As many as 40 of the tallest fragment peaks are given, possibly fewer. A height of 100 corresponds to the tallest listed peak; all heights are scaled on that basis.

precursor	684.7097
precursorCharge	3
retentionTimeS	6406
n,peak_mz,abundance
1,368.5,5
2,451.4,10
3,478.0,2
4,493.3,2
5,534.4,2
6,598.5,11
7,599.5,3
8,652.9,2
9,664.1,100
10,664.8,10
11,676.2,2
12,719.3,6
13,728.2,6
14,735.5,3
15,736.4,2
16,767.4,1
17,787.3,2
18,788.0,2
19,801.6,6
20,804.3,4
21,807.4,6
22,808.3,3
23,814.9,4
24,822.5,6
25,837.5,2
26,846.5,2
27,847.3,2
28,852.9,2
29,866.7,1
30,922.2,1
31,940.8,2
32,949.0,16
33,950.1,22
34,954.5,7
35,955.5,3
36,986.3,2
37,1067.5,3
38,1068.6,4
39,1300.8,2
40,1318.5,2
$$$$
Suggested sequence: [TMTpro]-EEMLFIYSHFK[TMTpro]
P(correct): 99%
Runners-up: nothing close
Mods: a TMTpro tag on the N-terminus and a TMTpro tag on K11
Elemental formula: C85[13C]14H148N16[15N]4O24S
Theoretical neutral mass: 2051.1047 Da
Bond coverage: 7 of 10
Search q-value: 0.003
From protein: Acyl-CoA-binding protein (Dbi, P31786)
Species: Mus musculus
Neutral mass: 2051.107 Da
Specificity: one end was not made by the enzyme
Explained peaks: 368.5 y3 2+ | 451.4 y1 | 478.0 b5 2+ | 493.3 y5 2+ | 598.5 y2 | 599.5 y2 M+1 | 728.2 b9 2+ | 735.5 y3 | 736.4 y3 M+1 | 807.4 b4 | 808.3 b4 M+1 | 822.5 y4 | 954.5 b5 | 955.5 b5 M+1 | 1067.5 b6

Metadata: Sample source (organism): Mus musculus. Sample conditions: material: retina; mixed conditions: nine mouse strains at 4, 12 and 18 months, both sexes, plus pooled carrier channel. Peptides were produced with trypsin as the protease. For these measurements the instrument was Orbitrap Eclipse and fragmentation was done by CID. The fragment scans are low resolution (about ±0.5 m/z).